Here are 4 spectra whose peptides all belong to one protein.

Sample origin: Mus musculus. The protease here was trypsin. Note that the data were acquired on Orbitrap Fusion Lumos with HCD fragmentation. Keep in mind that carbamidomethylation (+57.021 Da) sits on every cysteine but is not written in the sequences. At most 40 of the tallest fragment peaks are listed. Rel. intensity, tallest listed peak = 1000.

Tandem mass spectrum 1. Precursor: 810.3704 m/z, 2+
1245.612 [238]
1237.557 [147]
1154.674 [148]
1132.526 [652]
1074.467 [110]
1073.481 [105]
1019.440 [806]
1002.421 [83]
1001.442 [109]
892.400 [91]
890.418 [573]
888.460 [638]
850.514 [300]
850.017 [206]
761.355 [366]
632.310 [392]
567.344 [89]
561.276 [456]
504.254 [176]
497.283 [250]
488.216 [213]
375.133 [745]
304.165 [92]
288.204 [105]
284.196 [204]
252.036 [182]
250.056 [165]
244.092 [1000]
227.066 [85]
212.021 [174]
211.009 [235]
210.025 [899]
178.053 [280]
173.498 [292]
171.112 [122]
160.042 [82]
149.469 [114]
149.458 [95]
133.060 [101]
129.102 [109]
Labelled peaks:
504.25 → y5
561.28 → y6 +G
632.31 → y7 +A
761.36 → y8 +E
1019.44 → y10 +EE
1132.53 → y11 +L
1245.61 → y12 +L
244.09 → b2 +DQ
375.13 → b3 +M
488.22 → b4 +L
1001.44 → y10-H2O
1002.42 → y10-NH3
227.07 → b2-NH3
Suggested sequence: DQMLLEEEAGGGQSR (confidence 0.99)

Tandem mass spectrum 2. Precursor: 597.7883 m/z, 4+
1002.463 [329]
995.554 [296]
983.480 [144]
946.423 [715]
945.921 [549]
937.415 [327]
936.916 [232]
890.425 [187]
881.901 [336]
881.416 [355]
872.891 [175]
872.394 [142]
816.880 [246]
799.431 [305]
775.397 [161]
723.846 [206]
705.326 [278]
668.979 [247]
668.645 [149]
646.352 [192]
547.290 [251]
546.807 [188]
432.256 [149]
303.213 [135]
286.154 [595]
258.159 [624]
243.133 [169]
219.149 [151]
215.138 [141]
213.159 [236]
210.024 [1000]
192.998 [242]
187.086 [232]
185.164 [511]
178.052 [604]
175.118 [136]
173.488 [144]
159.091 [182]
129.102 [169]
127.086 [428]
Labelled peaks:
175.12 → y1 +R
303.21 → y2 +K
432.26 → y3 +E
547.29 → y4 +D
646.35 → y5 +V
775.40 → y6 +E
890.43 → y7 +D
723.85 → y12(2+)
816.88 → y14(2+) +AD
945.92 → y16(2+) +EE
1002.46 → y17(2+) +L
668.65 → y17(3+)
286.15 → b2 +VW
872.89 → y15-NH3(2+)
936.92 → y16-H2O(2+)
937.42 → y16-NH3(2+)
258.16 → a2
185.16 → internal VL-CO
213.16 → internal VL
215.14 → internal LE-CO
243.13 → internal LE
159.09 → imm W
668.98 → y17(3+) M+1
946.42 → y16(2+) M+1
Suggested sequence: VWVLEEADKGDQQDEVDEKR (confidence 0.99)

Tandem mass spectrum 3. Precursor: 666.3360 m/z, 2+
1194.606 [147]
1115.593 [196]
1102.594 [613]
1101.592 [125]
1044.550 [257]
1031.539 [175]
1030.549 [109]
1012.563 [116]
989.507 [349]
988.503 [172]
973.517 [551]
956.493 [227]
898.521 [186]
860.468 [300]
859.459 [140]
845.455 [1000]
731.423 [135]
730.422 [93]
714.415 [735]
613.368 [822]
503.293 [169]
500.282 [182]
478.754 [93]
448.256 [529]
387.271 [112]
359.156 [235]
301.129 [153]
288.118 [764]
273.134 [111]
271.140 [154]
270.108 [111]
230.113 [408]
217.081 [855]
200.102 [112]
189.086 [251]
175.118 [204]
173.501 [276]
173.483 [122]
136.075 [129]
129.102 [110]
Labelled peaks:
175.12 → y1 +R
387.27 → y3 +VL
613.37 → y5 +PE
714.42 → y6 +T
845.46 → y7 +M
973.52 → y8 +Q
1044.55 → y9 +A
1115.59 → y10 +A
217.08 → b2 +SE
288.12 → b3 +A
359.16 → b4 +A
956.49 → y8-NH3
270.11 → b3-H2O
189.09 → a2
200.10 → internal AQ
271.14 → internal AAQ
Suggested sequence: SEAAQMTPEVLR (confidence 0.99)
Probable co-eluting peptide: TQLEENISQLR (2+, m/z 665.85): b2 230.11, y4 503.29, y6 730.42, y7 859.46, y8 988.50, y9 1101.59

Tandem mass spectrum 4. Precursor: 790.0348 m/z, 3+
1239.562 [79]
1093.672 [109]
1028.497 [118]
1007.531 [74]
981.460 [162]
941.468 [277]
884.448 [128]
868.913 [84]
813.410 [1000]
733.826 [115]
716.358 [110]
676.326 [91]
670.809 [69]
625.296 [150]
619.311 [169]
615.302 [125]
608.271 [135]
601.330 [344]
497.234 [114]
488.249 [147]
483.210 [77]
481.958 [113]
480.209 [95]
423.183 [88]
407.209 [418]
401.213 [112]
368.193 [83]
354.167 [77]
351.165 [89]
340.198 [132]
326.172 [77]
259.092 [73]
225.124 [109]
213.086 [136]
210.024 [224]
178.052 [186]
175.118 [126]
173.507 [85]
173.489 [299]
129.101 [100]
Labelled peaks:
175.12 → y1 +R
401.21 → y3 +PE
488.25 → y4 +S
601.33 → y5 +L
716.36 → y6 +D
813.41 → y7 +P
407.21 → y7(2+)
884.45 → y8 +A
941.47 → y9 +G
1028.50 → y10 +S
225.12 → b2 +[Gln->pyro-Glu]-QL
354.17 → b3 +E
483.21 → b4 +E
981.46 → b9
1239.56 → b11 +EE
670.81 → b12(2+) +T
733.83 → b14-H2O(2+)
326.17 → a3
213.09 → internal PD
259.09 → internal EE
Suggested sequence: [Gln->pyro-Glu]-QLEEGQKGQEETSGAPDLSPER (confidence 0.99)

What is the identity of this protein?
Apolipoprotein B receptor (Apobr, Q8VBT6).

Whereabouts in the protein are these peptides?
VWVLEEADKGDQQDEVDEKR (307-326), SEAAQMTPEVLR (434-445), QLEEGQKGQEETSGAPDLSPER (466-487), DQMLLEEEAGGGQSR (761-775).

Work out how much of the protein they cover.
The peptides include 69 of the 942 residues of the protein (7%).